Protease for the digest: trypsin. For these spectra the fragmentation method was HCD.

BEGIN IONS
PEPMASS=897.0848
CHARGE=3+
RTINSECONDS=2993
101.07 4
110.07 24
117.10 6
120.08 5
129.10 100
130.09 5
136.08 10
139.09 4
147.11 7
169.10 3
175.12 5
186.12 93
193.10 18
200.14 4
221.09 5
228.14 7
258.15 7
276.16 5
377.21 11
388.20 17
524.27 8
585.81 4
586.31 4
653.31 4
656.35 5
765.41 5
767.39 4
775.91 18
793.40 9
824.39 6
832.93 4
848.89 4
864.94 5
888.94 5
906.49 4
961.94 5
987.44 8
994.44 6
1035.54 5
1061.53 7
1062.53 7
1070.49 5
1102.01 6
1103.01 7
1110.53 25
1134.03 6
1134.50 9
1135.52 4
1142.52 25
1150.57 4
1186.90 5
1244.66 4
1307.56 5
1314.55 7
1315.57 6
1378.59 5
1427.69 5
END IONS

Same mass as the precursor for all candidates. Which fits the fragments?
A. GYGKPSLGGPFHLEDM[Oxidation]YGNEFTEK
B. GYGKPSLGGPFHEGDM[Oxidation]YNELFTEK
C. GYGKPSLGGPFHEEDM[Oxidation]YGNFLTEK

A.

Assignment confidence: 99%
Identified fragments: imm H 110.07; imm F 120.08; y1-H2O 129.10; y1-NH3 130.09; imm Y 136.08; y1 147.11; a2 193.10; b2 221.09; LGG internal 228.14; y2-H2O 258.15; y2 276.16; y3 377.21; b4-H2O 388.20; y4 524.27; y5 653.31; b13^2+ 656.35; y7 824.39; b18^2+ 961.94; y8 987.44; b11 1061.53; b11 isotope 1062.53; y9-CH4SO 1070.49; y9 1134.50; y20^2+ 1142.52; y11-CH4SO 1314.55